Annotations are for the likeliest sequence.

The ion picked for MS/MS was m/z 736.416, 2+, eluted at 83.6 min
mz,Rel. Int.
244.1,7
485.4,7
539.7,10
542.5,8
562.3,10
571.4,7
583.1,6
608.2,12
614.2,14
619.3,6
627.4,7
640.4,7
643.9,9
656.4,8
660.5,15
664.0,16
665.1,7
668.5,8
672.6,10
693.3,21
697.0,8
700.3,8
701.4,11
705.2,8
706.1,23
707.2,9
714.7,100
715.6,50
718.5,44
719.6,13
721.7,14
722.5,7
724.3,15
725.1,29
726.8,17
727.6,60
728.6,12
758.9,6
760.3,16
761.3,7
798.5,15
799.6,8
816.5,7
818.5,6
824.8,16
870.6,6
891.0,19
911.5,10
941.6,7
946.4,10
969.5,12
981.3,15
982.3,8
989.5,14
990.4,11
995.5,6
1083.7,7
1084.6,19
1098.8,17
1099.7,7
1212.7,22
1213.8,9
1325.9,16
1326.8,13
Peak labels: {"608.2": "y(11)++", "870.6": "b(8)+", "969.5": "b(9)+", "1098.8": "b(10)+", "1212.7": "b(11)+", "1325.9": "b(12)+", "941.6": "a(9)+", "727.6": "precursor-H2O++", "1099.7": "b(10)+ isotope", "1213.8": "b(11)+ isotope", "1326.8": "b(12)+ isotope"}
Suggested sequence: [Carbamyl]-TIGASLRQVENIK, probability 0.70; alternatively another sequence or form, probability 0.30

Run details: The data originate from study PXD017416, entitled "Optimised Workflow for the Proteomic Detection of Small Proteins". This one is from Bacillus subtilis subsp. subtilis str. 168. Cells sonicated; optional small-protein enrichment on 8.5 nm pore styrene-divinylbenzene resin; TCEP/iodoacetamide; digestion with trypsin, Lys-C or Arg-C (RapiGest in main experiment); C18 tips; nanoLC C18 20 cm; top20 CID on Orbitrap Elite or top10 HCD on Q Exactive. Sample details: strain: 168 trp+; material: cells; extract: Lys-C digest; method: LTQ Orbitrap Elite, CID. Enzymatic digestion was performed using trypsin. Fragmentation by CID. The fragment scans are low resolution (about ±0.5 m/z).